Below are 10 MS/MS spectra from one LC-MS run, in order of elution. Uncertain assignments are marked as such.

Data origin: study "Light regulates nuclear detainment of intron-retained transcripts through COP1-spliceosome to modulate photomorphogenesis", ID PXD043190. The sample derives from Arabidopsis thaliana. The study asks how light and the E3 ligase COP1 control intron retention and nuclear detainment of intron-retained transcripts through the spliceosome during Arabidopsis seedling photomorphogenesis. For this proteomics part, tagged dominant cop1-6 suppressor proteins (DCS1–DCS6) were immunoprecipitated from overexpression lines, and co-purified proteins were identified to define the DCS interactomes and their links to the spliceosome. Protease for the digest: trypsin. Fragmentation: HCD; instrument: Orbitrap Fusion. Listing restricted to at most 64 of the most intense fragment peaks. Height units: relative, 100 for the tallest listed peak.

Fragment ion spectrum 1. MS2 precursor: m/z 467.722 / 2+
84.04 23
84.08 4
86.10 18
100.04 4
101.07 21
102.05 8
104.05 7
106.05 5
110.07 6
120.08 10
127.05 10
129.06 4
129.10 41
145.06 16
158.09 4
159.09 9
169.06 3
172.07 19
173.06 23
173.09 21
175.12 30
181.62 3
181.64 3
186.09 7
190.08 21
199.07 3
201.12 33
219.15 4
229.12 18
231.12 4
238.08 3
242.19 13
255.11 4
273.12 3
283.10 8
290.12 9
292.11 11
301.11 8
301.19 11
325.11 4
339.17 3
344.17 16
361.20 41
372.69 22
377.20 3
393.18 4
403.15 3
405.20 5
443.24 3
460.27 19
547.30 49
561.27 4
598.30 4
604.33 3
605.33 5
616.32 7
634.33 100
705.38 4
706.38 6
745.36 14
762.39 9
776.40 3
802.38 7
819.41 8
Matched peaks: 175.12 (y1), 361.20 (y2), 460.27 (y3), 547.30 (y4), 634.33 (y5), 762.39 (y6), 819.41 (y7), 173.06 (b2), 301.11 (b3), 158.09 (y1-NH3), 344.17 (y2-NH3), 443.24 (y3-NH3), 616.32 (y5-H2O), 745.36 (y6-NH3), 372.69 (y6-H2O^2+), 802.38 (y7-NH3), 283.10 (b3-H2O), 145.06 (a2), 273.12 (a3), 186.09 (int GQ), 84.04 (Q-NH3 immonium), 101.07 (Q immonium), 159.09 (W immonium)
What it could be:
  N[Deamidated]GQSSVWR, probability 0.99

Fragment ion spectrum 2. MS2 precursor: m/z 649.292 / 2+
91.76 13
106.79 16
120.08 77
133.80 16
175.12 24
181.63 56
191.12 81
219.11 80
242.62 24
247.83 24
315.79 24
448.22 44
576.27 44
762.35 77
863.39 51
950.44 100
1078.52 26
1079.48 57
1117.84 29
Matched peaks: 175.12 (y1), 448.22 (y4), 576.27 (y5), 762.35 (y6), 863.39 (y7), 950.44 (y8), 1079.48 (y9), 219.11 (b2), 191.12 (a2), 120.08 (F immonium)
What it could be:
  FAESTWQSADR, probability 0.99

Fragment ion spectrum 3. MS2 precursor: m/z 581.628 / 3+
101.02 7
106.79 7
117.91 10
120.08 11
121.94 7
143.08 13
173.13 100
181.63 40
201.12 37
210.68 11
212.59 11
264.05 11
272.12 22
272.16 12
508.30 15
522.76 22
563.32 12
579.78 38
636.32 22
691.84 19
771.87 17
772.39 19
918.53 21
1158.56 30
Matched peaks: 522.76 (y10^2+), 1158.56 (y12), 579.78 (y12^2+), 636.32 (y13^2+), 771.87 (y16^2+), 201.12 (b2), 272.16 (b3), 691.84 (y14-H2O^2+), 173.13 (a2), 143.08 (int AA), 272.12 (int AAE)
What it could be:
  SIAAEIGGPGPHSYTASK, probability 0.90

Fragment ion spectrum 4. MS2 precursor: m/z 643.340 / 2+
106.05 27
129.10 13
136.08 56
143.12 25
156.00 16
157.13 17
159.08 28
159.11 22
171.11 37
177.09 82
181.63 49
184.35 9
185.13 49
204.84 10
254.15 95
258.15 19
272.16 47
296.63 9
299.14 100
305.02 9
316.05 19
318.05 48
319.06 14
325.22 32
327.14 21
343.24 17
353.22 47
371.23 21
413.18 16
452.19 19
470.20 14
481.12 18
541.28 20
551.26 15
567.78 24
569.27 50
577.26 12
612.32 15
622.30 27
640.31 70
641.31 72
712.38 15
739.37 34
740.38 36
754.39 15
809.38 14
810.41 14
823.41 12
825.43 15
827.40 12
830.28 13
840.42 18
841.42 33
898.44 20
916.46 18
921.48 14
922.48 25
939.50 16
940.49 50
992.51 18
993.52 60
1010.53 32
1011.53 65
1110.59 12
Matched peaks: 106.05 (y1), 177.09 (y2), 185.13 (b2), 272.16 (b3), 371.23 (b4), 840.42 (b11), 939.50 (b12), 1010.53 (b13), 159.08 (y2-H2O), 258.15 (y3-H2O), 254.15 (b3-H2O), 353.22 (b4-H2O), 921.48 (b12-H2O), 992.51 (b13-H2O), 157.13 (a2), 343.24 (a4), 413.18 (int PSGGGG)
What it could be:
  LASVPSGGGGGVAVAS, probability 0.99

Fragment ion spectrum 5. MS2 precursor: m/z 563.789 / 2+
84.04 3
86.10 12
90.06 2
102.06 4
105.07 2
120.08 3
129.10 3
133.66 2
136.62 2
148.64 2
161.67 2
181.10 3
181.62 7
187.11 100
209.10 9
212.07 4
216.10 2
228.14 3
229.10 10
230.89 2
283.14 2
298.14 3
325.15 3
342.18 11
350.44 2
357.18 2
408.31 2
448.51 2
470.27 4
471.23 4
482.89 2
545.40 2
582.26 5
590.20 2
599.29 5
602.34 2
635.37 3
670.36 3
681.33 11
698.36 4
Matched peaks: 90.06 (y1), 187.11 (y2), 229.10 (b2), 342.18 (b3), 471.23 (b4), 599.29 (b6), 698.36 (b7), 298.14 (y3-H2O), 212.07 (b2-NH3), 325.15 (b3-NH3), 582.26 (b6-NH3), 681.33 (b7-NH3), 670.36 (a7), 228.14 (int NL), 357.18 (int NLE), 84.04 (E-H2O immonium), 86.10 (L/I immonium), 102.06 (E immonium)
What it could be:
  NNLEAGVIEPA, probability 0.99

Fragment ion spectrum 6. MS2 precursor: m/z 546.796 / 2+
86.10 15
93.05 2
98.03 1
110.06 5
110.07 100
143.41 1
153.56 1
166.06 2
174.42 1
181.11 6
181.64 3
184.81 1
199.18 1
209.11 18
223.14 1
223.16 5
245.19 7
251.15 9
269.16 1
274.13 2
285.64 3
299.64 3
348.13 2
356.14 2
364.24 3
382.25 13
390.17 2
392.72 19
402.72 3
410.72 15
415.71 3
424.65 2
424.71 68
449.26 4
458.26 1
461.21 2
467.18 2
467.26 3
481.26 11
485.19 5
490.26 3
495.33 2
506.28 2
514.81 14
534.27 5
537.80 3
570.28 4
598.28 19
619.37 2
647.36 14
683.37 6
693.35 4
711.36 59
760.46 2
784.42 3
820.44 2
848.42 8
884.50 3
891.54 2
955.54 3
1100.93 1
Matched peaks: 245.19 (y2), 382.25 (y3), 495.33 (y4), 884.50 (y7), 955.54 (y8), 209.11 (b2), 356.14 (b3), 485.19 (b4), 598.28 (b5), 299.64 (b5^2+), 711.36 (b6), 848.42 (b7), 424.71 (b7^2+), 481.26 (b8^2+), 364.24 (y3-H2O), 467.18 (b4-H2O), 534.27 (b5-CH4SO), 647.36 (b6-CH4SO), 693.35 (b6-H2O), 784.42 (b7-CH4SO), 415.71 (b7-H2O^2+), 181.11 (a2), 570.28 (a5), 683.37 (a6), 514.81 (precursor-CH4SO^2+), 537.80 (precursor-H2O^2+), 223.16 (int IH-CO), 251.15 (int IH), 348.13 (int AM[Oxidation]E), 390.17 (int M[Oxidation]EI), 461.21 (int AM[Oxidation]EI), 86.10 (L/I immonium), 110.07 (H immonium)
What it could be:
  HAM[Oxidation]EIIHLL, probability 0.99

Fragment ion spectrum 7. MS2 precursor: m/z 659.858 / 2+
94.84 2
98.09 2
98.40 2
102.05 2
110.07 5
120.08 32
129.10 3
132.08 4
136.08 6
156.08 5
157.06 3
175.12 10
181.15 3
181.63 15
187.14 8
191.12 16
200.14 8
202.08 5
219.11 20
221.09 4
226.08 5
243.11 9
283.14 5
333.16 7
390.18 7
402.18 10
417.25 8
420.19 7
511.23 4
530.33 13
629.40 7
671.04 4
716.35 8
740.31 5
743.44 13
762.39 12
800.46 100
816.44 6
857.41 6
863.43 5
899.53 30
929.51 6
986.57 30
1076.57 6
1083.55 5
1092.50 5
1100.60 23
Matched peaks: 175.12 (y1), 417.25 (y3), 530.33 (y4), 629.40 (y5), 743.44 (y6), 800.46 (y7), 899.53 (y8), 986.57 (y9), 1100.60 (y10), 219.11 (b2), 333.16 (b3), 420.19 (b4), 402.18 (b4-H2O), 191.12 (a2), 202.08 (int NS), 102.05 (E immonium), 120.08 (F immonium)
What it could be:
  FANSVGNVLIER, probability 0.99

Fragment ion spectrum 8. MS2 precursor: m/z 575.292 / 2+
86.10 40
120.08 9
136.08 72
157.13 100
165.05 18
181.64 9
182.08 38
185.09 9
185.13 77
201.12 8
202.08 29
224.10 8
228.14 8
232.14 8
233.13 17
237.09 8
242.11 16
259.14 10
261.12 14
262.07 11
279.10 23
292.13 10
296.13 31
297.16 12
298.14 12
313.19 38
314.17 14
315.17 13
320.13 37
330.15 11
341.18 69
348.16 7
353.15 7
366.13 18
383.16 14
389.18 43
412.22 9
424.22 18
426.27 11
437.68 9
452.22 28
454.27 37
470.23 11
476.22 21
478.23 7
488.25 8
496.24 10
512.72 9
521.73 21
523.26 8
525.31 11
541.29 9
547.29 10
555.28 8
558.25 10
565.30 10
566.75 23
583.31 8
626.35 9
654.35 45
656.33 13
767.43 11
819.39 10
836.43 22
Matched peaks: 182.08 (y1), 296.13 (y2), 383.16 (y3), 496.24 (y4), 836.43 (y8), 185.13 (b2), 314.17 (b3), 555.28 (b6), 654.35 (b7), 767.43 (b8), 279.10 (y2-NH3), 366.13 (y3-NH3), 478.23 (y4-H2O), 819.39 (y8-NH3), 157.13 (a2), 626.35 (a7), 185.09 (int PS), 201.12 (int IS), 202.08 (int SN), 224.10 (int PSG-H2O), 242.11 (int PSG), 297.16 (int ISN-H2O), 315.17 (int ISN), 341.18 (int PSGV), 454.27 (int PSGVI), 86.10 (L/I immonium), 136.08 (Y immonium)
What it could be:
  ALEPSGVISNY, probability 0.99

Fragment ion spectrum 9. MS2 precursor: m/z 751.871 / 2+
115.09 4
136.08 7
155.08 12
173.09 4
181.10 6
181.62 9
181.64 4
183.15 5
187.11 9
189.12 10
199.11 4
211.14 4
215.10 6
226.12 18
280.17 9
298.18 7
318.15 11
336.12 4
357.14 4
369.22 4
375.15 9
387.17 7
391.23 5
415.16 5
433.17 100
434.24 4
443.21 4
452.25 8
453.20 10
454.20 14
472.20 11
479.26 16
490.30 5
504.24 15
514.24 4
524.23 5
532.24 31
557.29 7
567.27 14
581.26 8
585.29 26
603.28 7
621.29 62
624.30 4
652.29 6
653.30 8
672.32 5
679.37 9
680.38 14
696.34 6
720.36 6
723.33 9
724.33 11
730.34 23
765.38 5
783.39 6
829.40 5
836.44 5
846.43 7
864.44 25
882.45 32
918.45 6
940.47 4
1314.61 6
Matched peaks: 189.12 (y2), 524.23 (y5), 621.29 (y6), 720.36 (y7), 918.45 (y9), 173.09 (b2), 375.15 (b4), 472.20 (b5), 585.29 (b6), 783.39 (b8), 882.45 (b9), 1314.61 (b13), 603.28 (y6-H2O), 155.08 (b2-H2O), 357.14 (b4-H2O), 454.20 (b5-H2O), 567.27 (b6-H2O), 765.38 (b8-H2O), 864.44 (b9-H2O), 557.29 (a6), 280.17 (int SPL-H2O), 298.18 (int SPL), 318.15 (int PGY), 336.12 (int GYD), 433.17 (int PGYD), 452.25 (int PTVPG), 532.24 (int PGYDV), 136.08 (Y immonium)
What it could be:
  ATDSPLPTVPGYDVA, probability 0.99

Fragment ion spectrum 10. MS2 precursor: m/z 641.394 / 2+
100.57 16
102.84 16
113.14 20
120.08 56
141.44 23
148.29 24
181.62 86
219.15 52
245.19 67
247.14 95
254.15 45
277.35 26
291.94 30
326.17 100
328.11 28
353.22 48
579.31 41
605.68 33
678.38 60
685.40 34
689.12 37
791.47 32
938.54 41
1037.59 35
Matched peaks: 245.19 (y2), 247.14 (b2), 685.40 (b6), 938.54 (b9), 1037.59 (b10), 219.15 (a2), 254.15 (int PGV), 326.17 (int PID), 353.22 (int PGVV), 120.08 (F immonium)
What it could be:
  VFLPIDPGVVLL, probability 0.80
  something unlisted, probability 0.20